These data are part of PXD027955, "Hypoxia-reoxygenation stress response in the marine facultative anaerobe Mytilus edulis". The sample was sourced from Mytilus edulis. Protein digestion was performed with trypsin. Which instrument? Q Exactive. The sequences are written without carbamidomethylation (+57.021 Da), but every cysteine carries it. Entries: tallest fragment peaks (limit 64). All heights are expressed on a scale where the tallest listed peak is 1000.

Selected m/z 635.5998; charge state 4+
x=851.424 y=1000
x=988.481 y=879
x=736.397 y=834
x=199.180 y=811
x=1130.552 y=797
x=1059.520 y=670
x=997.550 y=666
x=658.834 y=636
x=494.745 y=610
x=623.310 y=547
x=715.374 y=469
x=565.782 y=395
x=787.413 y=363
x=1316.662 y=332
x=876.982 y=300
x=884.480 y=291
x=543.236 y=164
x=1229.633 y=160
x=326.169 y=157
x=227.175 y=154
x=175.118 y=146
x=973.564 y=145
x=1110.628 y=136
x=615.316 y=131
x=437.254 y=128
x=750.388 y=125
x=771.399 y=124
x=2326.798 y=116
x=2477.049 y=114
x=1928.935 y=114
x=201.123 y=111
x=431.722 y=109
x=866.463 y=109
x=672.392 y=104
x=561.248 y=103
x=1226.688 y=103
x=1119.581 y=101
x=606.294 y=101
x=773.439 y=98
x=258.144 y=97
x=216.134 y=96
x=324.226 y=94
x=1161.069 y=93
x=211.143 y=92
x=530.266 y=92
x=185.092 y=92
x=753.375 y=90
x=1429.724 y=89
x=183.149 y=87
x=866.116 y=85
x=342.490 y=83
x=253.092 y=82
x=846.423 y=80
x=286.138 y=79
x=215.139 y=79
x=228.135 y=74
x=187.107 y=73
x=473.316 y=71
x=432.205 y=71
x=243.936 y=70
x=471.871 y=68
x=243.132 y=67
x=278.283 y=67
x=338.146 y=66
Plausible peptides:
- LLETSKDPLILSVAAHDLGEYVR, 99%
PTMs: none
Molecular formula: C114H187N29O36
Calculated mass: 2538.3694 Da
Explained intensity: 84%
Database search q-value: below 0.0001
From protein: V-type proton ATPase subunit H (MEDL_20398, A0A8S3RBV9)
Location: 373-395
Organism: Mytilus edulis
Ions assigned: 175.118 is y1+; 183.149 is int PL-CO; 187.107 is int SV; 199.180 is a2+; 201.123 is int LS; 211.143 is int PL; 215.139 is int LE-CO; 216.134 is int SK; 227.175 is b2+; 243.132 is int LE; 253.092 is int HD; 258.144 is int SVA; 286.138 is int DLG; 324.226 is int PLI; 326.169 is int DPL; 432.205 is int TSKD; 437.254 is y3+; 494.745 is y8++; 530.266 is y9++; 565.782 is y10++; 606.294 is y5-NH3+; 615.316 is y11++; 623.310 is y5+; 658.834 is y12++; 672.392 is b6+; 715.374 is y13++; 736.397 is y6+; 787.413 is b7+; 851.424 is y7+; 866.463 is b8-H2O+; 876.982 is y16++; 884.480 is b8+; 988.481 is y8+; 997.550 is b9+; 1059.520 is y9+; 1110.628 is b10+; 1130.552 is y10+; 1229.633 is y11+; 1316.662 is y12+; 1429.724 is y13+